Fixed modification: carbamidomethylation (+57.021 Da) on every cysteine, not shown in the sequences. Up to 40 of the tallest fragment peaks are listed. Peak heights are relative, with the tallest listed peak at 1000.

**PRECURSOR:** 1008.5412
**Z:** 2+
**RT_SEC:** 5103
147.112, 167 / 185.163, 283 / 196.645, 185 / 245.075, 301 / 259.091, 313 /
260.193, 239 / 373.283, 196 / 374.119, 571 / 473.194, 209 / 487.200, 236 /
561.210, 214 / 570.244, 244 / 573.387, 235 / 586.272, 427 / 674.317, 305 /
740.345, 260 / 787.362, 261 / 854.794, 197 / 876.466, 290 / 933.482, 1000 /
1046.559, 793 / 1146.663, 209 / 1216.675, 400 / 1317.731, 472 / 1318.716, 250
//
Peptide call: IVDEELTAVLGSDTAEIIK
P(correct): 0.99
Chemical formula: C88H150N20O33
Calculated monoisotopic mass: 2015.0674 Da
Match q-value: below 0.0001
Species: Streptococcus pneumoniae
Identified fragments: 147.112 [y1], 185.163 [a2], 245.075 [int DE], 259.091 [int EE], 260.193 [y2], 373.283 [y3], 374.119 [int DEE], 487.200 [int DEEL], 586.272 [b5], 876.466 [y8], 933.482 [y9], 1046.559 [y10], 1216.675 [y12], 1317.731 [y13]

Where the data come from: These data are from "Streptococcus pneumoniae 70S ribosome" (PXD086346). Source organism: Streptococcus pneumoniae TIGR4. The study checks for ribosomal protein bL27 and its N-terminal processing in purified 70S ribosomes of Streptococcus pneumoniae. Ribosomes from wild-type TIGR4 are compared with those from a TIGR4 mutant lacking the Prp protease, one run each. Sample conditions: strain: TIGR4; material: purified 70S ribosome; extract: in-gel trypsin digest, three gel slices. The enzyme used for digestion was trypsin. Instrument: Q Exactive HF.